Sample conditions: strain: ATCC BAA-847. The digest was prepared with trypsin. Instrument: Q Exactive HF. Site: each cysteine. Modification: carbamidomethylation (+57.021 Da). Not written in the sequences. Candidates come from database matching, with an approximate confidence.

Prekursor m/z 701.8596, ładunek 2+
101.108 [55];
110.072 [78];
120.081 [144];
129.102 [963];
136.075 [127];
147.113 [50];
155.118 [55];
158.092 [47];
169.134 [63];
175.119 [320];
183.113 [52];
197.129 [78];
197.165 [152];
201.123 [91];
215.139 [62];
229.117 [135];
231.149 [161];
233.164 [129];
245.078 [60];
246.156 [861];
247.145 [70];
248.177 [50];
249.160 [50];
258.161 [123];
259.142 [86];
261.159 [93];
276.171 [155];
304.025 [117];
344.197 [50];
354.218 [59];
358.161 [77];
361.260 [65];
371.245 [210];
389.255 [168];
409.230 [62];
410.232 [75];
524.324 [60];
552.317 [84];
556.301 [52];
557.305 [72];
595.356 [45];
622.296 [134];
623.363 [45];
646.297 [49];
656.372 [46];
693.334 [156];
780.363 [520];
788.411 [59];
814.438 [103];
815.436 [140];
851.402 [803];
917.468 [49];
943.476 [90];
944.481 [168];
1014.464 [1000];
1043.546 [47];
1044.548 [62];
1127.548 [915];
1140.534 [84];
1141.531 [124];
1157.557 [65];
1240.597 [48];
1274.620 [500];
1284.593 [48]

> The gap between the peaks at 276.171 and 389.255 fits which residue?
The observed gap, 113.084, agrees with the residue mass of leucine or isoleucine (L/I), 113.084.

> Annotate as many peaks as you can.
ion	m/z
a1	101.108
imm F	120.081
imm Y	136.075
y1-NH3	158.092
y1	175.119
FL-CO internal	233.164
y2	246.156
a2	248.177
b2-H2O	258.161
b2-NH3	259.142
FL internal	261.159
b2	276.171
a3	361.260
b3-H2O	371.245
b3	389.255
a4	524.324
b4	552.317
y5	622.296
y6	693.334
y7	780.363
y8	851.402
y9	1014.464
y10	1127.548
b10-NH3	1140.534
b10	1157.557
y11	1274.620

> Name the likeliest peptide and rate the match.
KFLYASAFNDAR
Confidence in the match: confident, 99%
Could also be: n/a

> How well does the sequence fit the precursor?
The error is +0.4 ppm, given a calculated m/z of 701.8593.

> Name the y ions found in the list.
y1, y2, y5, y6, y7, y8, y9, y10 and y11.